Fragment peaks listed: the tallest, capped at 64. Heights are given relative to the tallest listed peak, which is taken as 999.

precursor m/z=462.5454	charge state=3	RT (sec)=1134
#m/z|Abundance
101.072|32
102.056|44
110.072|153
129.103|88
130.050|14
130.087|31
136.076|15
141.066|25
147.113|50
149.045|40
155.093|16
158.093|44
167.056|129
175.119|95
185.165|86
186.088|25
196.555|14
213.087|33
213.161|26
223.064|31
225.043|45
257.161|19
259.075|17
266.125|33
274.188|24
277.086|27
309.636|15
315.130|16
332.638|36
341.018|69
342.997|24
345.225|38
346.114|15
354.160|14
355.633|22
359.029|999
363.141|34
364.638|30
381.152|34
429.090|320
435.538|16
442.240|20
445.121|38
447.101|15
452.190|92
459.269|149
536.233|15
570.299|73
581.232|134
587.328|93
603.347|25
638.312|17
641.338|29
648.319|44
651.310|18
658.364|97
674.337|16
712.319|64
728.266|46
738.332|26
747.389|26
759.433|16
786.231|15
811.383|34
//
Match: HQDAEM[Oxidation]AQNAVR (prob. 0.99)
Modified residues: oxidation on M6
Elemental formula: C54H88N20O21S
Theoretical neutral mass: 1384.6154 Da
Backbone bonds with an ion: 10 of 11
Peaks accounted for:
immonium H: 110.072
y4: 459.269
b5: 581.232
y6: 658.364
y1: 175.119
y5: 587.328
b4: 452.190
y5-17: 570.299
b6: 728.266
immonium E: 102.056
y1-17: 158.093
y3: 345.225
b3: 381.152
b3-18: 363.141
b2: 266.125
immonium Q: 101.072
b6^2+: 364.638
y6-17: 641.338
y2: 274.188
b6-18^2+: 355.633
y4-17: 442.240
y2-17: 257.161
internal QDA: 315.130

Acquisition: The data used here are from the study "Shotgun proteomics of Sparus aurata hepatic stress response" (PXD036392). The sample derives from Sparus aurata. Experimental condition: material: liver; trial: overcrowding; time: 54 days. The protein sample was treated with trypsin for digestion. Measurements were performed with Q Exactive as the instrument.